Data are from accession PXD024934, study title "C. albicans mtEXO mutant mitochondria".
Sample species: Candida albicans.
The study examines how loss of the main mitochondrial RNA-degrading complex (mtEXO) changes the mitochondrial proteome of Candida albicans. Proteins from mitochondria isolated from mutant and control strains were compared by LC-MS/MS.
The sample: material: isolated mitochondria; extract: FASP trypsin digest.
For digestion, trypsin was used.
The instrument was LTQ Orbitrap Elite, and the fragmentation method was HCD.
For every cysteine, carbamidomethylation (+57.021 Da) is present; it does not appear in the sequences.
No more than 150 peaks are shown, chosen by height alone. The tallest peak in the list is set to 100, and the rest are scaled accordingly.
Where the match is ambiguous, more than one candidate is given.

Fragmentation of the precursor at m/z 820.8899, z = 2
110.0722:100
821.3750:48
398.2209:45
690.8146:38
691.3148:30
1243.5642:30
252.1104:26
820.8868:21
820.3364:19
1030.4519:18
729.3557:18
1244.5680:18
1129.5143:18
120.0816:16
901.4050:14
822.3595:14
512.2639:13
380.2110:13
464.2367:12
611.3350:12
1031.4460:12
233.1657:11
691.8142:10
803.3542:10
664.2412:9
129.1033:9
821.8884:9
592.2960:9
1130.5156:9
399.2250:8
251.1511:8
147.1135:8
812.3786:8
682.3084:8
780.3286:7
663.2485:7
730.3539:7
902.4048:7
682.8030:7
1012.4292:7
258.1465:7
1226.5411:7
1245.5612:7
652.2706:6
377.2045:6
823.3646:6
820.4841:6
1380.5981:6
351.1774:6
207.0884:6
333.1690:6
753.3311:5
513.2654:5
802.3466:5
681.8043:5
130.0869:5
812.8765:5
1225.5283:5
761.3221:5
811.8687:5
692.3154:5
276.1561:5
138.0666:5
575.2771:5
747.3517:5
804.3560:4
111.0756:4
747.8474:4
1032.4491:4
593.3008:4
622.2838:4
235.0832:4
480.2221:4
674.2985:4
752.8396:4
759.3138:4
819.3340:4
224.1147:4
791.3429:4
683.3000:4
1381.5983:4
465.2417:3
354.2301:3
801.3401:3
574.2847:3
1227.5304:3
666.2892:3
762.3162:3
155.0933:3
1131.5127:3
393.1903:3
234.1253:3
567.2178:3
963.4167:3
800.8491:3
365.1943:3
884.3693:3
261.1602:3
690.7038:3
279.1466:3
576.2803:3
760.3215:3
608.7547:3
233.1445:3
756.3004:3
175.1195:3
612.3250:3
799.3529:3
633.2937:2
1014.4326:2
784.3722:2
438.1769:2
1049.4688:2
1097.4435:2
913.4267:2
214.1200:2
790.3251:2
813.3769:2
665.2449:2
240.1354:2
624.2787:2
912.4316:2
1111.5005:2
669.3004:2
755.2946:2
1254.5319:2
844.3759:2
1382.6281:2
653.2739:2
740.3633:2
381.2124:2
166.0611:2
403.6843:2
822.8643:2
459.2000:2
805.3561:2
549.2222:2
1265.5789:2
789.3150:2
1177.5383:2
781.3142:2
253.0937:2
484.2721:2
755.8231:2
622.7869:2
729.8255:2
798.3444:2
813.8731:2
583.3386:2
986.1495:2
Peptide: FLHNVEGDHQSTEK (prob. 0.99)
Modified residues: none
Elemental formula: C70H105N21O25
Calculated monoisotopic mass: 1639.7590 Da
Mass error: +3.8 ppm
Explained intensity: 67%
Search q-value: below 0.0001
Protein: PhoD-like phosphatase domain-containing protein (CAALFM_C504950CA, A0A1D8PP33)
Protein positions: 539-552
Precursor neutral mass: 1639.765 Da
Labelled peaks: 110.07 Imm-H; 398.22 b3; 690.81 y12++; 691.31 y12++ 13C; 1243.56 y11; 252.11 int. HN; 820.89 parent++; 1030.45 y9; 729.36 y6; 1244.57 y11 13C; 1129.51 y10; 120.08 Imm-F; 901.41 y8; 512.26 b4; 380.21 b3-H2O; 464.24 y4; 611.34 b5; 1031.45 y9 13C; 233.17 a2; 691.81 y12++ 13C2; 129.10 y1-H2O; 592.30 y5; 1130.52 y10 13C; 399.23 b3 13C; 251.15 int. LH; 147.11 y1; 812.38 parent-NH3++; 682.31 y12-NH3++; 730.35 y6 13C; 902.40 y8 13C; 1012.43 y9-H2O; 258.15 y2-H2O; 1226.54 y11-NH3; 1245.56 y11 13C2; 377.20 y3; 351.18 int. HNV; 513.27 b4 13C; 681.80 y12-H2O++; 130.09 y1-NH3; 812.88 parent-NH3++ 13C; 692.32 y12++ 13C3; 276.16 y2; 575.28 y5-NH3; 747.35 y13++; 111.08 Imm-H 13C; 747.85 y13++ 13C; 1032.45 y9 13C2; 593.30 y5 13C; 622.28 y11++; 480.22 int. HNVE; 224.11 int. HN-CO; 465.24 y4 13C; 574.28 y5-H2O; 1131.51 y10 13C2; 365.19 int. LHN; 884.37 y8-NH3; 261.16 b2; 576.28 y5-NH3 13C; 438.18 int. GDHQ; 913.43 b8 13C; 214.12 int. NV; 813.38 parent-NH3++ 13C2; 624.28 b11-NH3++; 912.43 b8; 1111.50 y10-H2O; 844.38 y7; 381.21 b3-H2O 13C; 1177.54 b10; 253.09 int. DH; 484.27 a4; 622.79 y11++ 13C; 813.87 parent-NH3++ 13C3; 583.34 a5